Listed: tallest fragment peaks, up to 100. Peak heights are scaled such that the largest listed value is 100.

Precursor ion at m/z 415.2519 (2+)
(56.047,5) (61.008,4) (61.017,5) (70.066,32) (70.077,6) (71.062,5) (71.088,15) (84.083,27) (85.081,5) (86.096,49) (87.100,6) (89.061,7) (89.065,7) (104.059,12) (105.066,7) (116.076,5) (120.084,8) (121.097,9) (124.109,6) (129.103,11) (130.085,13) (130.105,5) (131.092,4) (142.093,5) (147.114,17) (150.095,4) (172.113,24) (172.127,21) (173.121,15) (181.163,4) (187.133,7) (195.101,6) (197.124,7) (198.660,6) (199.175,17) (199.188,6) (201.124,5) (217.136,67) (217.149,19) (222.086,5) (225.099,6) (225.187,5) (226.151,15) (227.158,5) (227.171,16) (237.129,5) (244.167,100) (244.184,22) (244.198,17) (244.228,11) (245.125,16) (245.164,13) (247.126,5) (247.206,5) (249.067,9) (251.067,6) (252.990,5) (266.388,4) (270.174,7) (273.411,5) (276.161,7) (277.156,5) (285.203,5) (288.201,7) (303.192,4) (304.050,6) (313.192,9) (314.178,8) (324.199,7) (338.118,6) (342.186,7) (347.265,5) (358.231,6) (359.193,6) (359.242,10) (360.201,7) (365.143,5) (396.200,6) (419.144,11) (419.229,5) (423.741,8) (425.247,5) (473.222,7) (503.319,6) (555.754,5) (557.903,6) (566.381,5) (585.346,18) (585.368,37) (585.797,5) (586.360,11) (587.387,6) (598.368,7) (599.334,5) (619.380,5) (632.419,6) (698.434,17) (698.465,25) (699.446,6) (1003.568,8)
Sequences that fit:
#1 MILIDPK [fairly high, 95%]
Formula: C38H68N8O10S; Calculated mass: 828.4779 Da; Mass error: +13.6 ppm; Cleavages seen: 5 of 6; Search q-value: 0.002; Precursor neutral mass: 828.489 Da; Stretches of unproven order: none
Peaks accounted for: y1 (147.114), y2 (244.167), y3 (359.193), y5 (585.368), y6 (698.434), y1-18 (129.103), y1-17 (130.085), a2 (217.136), imm. P (70.066), imm. K-17 (84.083), imm. L/I (86.096), imm. L/I M+1 (87.100)

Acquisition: The sample was sourced from Mycolicibacterium smegmatis MKD8. Conditions of this sample: material: cell lysate; genotype: N-terminally truncated FtsK-HaloTag (sFtsK-HT); time: exponential phase (OD600 about 0.8); extract: HaloTag affinity pull-down, on-bead tryptic digest. Protein cleavage by trypsin. Instrument = Synapt XS.